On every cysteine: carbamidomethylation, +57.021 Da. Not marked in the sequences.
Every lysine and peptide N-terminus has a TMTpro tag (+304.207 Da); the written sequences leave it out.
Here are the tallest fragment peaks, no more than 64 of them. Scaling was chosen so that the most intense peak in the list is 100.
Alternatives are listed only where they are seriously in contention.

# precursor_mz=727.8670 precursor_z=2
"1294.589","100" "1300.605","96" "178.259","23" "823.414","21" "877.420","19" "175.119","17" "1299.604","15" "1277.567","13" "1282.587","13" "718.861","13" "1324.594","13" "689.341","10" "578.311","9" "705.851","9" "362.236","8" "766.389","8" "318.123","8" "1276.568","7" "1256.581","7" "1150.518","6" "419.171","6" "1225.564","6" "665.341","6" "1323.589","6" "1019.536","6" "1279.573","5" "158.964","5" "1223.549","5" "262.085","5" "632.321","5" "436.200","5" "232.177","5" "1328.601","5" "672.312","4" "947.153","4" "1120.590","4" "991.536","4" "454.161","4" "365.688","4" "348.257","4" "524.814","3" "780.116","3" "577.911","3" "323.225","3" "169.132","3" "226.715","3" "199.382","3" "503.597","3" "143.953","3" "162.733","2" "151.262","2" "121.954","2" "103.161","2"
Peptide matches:
1) GSESTGPVTCR: almost certain
Modifications: only the fixed ones; Theoretical neutral mass: 1453.7156 Da; Bonds covered: 8 of 10; Organism: Mus musculus; Observed mass: 1453.719 Da
Ion assignments:
- 175.119: y1+
- 436.200: y3+
- 632.321: y5+
- 689.341: y6+
- 877.420: y8+
- 362.236: b1+
- 578.311: b3+
- 665.341: b4+
- 766.389: b5+
- 823.414: b6+
- 1019.536: b8+
- 1120.590: b9+
- 318.123: y2-NH3+
- 419.171: y3-NH3+
- 672.312: y6-NH3+
- 991.536: a8+
- 718.861: parent-H2O++

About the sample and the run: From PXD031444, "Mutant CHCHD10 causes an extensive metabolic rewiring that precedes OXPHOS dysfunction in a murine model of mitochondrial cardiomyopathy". The sample was obtained from Mus musculus. The sample: material: heart. Protein digestion was performed with trypsin. Fragmentation by HCD; spectra measured on Orbitrap Fusion Lumos.